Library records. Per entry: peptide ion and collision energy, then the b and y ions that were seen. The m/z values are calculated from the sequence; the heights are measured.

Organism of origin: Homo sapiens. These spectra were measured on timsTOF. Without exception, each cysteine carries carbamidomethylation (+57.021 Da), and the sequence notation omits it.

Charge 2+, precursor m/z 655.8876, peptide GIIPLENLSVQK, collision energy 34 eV
461.272 69 y4
688.399 45 y6
737.419 39 b7
817.441 92 y7
930.525 33 y8
1027.578 100 y9
1140.662 52 y10
1164.662 84 b11

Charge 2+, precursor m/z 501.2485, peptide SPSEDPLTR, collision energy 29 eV
272.124 29 b3
389.251 34 y3
401.167 30 b4
486.303 100 y4
516.194 61 b5
601.330 26 y5
726.330 25 b7
730.373 37 y6
817.405 54 y7
827.378 22 b8
914.458 36 y8

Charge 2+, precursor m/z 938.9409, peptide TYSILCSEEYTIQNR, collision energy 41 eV
289.162 38 y2
352.150 69 b3
417.220 100 y3
465.234 39 b4
578.318 37 b5
631.352 23 y5
794.416 69 y6
923.458 51 y7
954.424 50 b8
1083.466 39 b9
1139.533 31 y9
1299.563 31 y10
1412.647 26 y11

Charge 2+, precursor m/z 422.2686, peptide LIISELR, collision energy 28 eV
288.203 10 y2
417.246 4 y3
504.278 37 y4
617.362 100 y5
730.446 11 y6

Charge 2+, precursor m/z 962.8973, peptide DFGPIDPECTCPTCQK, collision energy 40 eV
263.103 17 b2
417.177 57 b4
435.202 47 y3
530.261 42 b5
536.250 34 y4
633.302 38 y5
645.288 100 b6
793.333 33 y6
871.383 26 b8
1031.414 44 b9
1054.411 46 y8
1132.462 25 b10
1183.454 24 y9
1280.507 29 y10
1292.492 33 b11
1395.534 25 y11